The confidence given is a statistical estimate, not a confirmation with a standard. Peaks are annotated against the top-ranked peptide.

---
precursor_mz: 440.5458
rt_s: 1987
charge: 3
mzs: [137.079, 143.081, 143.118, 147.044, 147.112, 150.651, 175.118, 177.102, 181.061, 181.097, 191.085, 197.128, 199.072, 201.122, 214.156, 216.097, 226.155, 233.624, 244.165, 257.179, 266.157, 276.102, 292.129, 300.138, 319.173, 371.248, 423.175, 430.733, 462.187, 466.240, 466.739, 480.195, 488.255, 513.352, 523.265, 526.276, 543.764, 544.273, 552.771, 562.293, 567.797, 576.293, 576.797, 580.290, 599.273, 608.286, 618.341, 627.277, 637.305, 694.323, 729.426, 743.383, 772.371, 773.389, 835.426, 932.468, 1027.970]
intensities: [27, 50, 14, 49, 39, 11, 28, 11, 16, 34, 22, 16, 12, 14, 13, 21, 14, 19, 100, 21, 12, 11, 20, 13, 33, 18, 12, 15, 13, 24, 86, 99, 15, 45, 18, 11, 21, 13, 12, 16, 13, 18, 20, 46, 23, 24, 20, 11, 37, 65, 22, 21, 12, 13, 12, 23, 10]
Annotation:
513.352,y4
175.118,y1
608.286,y10-NH3++
729.426,y6
257.179,y4++
543.764,y9-H2O++
216.097,b2
430.733,y7++
488.255,y8++
552.771,y9++
199.072,b2-NH3
Sequence: SQEDMSEPLKR
Posterior probability: 99%
PTMs: none
Chemical formula: C53H90N16O21S
Calculated mass: 1318.6187 Da
Intensity explained: 17%
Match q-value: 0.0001
Residues the ladder does not order: S1-Q2, S6-E7, P8-K10
Probable co-eluting peptide: HGGGGGGFGGGGFGSR/3 at m/z 440.86, with y3 319.173, b6 423.175, y4 466.240, b7 480.195, y5 523.265, y7 637.305, y8 694.323

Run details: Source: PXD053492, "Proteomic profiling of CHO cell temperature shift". The sample material stems from Cricetulus griseus. Experimental condition: strain: CHO-K1 (monoclonal antibody producing); material: cells; medium: SFM-II; treatment: 37 °C (no shift). Protease: trypsin. The instrument in this experiment was Orbitrap Eclipse; ions were fragmented by HCD.